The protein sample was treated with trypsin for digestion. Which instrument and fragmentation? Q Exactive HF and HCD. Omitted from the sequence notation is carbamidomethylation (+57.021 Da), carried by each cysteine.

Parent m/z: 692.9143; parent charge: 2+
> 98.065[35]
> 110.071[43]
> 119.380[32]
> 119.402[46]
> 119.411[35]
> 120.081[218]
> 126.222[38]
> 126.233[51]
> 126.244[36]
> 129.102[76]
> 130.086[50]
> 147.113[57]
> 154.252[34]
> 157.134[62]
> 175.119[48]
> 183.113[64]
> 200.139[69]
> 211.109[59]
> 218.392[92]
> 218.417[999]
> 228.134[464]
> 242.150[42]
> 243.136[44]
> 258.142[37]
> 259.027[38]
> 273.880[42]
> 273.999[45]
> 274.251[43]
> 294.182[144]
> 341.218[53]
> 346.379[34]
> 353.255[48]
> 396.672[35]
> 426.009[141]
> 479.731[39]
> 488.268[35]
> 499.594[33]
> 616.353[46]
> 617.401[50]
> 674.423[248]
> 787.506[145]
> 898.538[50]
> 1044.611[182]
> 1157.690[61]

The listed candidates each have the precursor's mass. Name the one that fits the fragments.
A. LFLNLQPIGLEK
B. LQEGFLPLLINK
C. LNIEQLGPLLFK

Option: C; peptide: LNIEQLGPLLFK.

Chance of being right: 0.99
Peak assignments: 228.13 b_2, 674.42 y_6, 120.08 imm F, 1044.61 y_9, 787.51 y_7, 294.18 y_2, 129.10 y_1-H2O, 200.14 a_2, 1157.69 y_10, 211.11 b_2-NH3, 147.11 y_1, 341.22 b_3, 617.40 y_5, 130.09 y_1-NH3, 898.54 y_8-NH3, 243.14 internal IE, 242.15 internal QL